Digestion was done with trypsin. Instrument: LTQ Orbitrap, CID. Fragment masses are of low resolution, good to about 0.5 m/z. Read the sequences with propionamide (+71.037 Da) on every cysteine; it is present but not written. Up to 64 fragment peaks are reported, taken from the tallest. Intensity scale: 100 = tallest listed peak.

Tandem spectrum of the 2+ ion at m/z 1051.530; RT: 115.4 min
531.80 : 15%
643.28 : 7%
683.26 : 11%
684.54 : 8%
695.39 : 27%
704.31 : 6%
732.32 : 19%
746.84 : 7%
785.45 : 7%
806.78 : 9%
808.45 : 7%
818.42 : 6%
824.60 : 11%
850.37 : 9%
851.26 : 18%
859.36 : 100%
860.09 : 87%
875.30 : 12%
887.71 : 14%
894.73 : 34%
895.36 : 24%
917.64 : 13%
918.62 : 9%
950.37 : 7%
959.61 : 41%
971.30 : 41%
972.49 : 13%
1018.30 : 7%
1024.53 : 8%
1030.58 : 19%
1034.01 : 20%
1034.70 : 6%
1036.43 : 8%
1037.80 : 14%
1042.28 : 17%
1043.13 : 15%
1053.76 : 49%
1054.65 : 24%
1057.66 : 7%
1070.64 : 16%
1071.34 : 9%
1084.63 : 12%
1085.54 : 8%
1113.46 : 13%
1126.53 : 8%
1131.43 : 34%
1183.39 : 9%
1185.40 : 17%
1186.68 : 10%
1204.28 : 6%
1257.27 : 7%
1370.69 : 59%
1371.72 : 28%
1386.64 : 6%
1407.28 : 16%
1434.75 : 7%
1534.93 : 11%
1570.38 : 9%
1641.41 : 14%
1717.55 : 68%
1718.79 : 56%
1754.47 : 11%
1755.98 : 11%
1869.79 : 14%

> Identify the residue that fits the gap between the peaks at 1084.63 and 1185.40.
Measured gap 100.77 versus residue mass 101.05: a match to threonine (T).

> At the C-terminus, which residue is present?
K, that is, lysine.

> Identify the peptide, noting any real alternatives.
1. LAEAPSYGQTIFEYAINSK (99%)

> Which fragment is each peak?
y15 2+: 859.36
y15: 1717.55
y12: 1370.69
y8: 971.30
y17 2+: 959.61
b11: 1131.43
y16 2+: 894.73
y12 isotope: 1371.72
y6: 695.39
b7: 732.32
y10: 1185.40
precursor-H2O 2+: 1042.28
b13: 1407.28
b15: 1641.41
y8 isotope: 972.49
b11-H2O: 1113.46
y9: 1084.63
b16: 1754.47
b14: 1570.38
y15-H2O 2+: 850.37
y9 isotope: 1085.54
b10: 1018.30
y17-H2O 2+: 950.37
a7: 704.31

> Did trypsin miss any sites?
There are none.

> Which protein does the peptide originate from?
Sporulation initiation inhibitor protein Soj (CPZ25_013205, A0A4P9CBX3), residues 231 to 249.